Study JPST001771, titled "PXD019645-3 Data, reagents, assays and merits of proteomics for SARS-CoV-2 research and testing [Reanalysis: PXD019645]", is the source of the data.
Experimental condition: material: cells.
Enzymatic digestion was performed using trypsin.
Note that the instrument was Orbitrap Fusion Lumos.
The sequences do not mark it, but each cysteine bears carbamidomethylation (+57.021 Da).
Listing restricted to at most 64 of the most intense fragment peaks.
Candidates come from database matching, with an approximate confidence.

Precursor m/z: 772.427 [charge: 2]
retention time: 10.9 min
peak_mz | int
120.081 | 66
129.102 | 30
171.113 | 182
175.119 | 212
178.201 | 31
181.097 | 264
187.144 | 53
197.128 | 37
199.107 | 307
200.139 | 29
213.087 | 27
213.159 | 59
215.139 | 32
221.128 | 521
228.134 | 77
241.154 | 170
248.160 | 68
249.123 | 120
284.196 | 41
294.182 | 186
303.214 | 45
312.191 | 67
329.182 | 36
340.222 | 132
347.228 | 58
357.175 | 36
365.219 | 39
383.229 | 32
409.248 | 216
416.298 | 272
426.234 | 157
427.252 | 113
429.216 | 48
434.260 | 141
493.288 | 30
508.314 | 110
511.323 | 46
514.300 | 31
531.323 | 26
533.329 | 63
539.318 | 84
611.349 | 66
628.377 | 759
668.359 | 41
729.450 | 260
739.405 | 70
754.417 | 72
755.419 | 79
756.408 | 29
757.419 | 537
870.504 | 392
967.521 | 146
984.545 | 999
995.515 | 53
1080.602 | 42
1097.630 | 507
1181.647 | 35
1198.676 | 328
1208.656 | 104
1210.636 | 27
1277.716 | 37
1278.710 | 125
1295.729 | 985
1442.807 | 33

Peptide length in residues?
A total of 13 residues.

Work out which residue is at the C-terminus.
Residue: arginine (R).

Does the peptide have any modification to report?
No modifications to list.

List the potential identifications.
TFPTINIEPDIKR (near certain)

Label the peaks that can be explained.
984.545 is y(8); 1295.729 is y(11); 628.377 is y(5); 757.419 is y(6); 221.128 is a(2); 1097.630 is y(9); 870.504 is y(7); 1198.676 is y(10); 199.107 is internal PT; 416.298 is y(3); 181.097 is internal PT-H2O; 175.119 is y(1); 294.182 is internal PTI-H2O; 171.113 is internal PT-CO; 426.234 is internal PTIN; 967.521 is y(8)-NH3; 1278.710 is y(11)-NH3; 249.123 is b(2); 539.318 is internal PTINI; 228.134 is internal IN; 739.405 is y(6)-H2O; 312.191 is internal PTI; 120.081 is imm F; 611.349 is y(5)-NH3; 995.515 is b(9)-H2O; 187.144 is internal TI-CO; 429.216 is b(4)-H2O; 303.214 is y(2); 1080.602 is y(9)-NH3; 668.359 is internal PTINIE; 197.128 is internal TI-H2O; 1277.716 is y(11)-H2O; 329.182 is internal TIN; 357.175 is internal NIE; 1181.647 is y(10)-NH3; 1442.807 is y(12); 215.139 is internal TI; 514.300 is y(4)-NH3; 200.139 is internal IN-CO; 213.087 is internal PD; 531.323 is y(4)

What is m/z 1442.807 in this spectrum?
For m/z 1442.807, the assignment is y(12): the last 12 residues (FPTINIEPDIKR), charge 1+.